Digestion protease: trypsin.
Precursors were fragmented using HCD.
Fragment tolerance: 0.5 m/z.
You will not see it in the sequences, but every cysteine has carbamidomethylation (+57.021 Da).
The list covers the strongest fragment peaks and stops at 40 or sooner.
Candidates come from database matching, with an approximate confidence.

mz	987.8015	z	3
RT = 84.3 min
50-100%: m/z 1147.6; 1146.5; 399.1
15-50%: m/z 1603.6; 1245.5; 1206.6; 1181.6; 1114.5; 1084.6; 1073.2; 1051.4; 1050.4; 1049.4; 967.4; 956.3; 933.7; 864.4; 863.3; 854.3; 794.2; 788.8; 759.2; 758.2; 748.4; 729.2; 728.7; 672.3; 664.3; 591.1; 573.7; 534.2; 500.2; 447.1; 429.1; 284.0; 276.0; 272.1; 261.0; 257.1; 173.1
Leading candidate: unassigned
Neutral mass: 2960.383 Da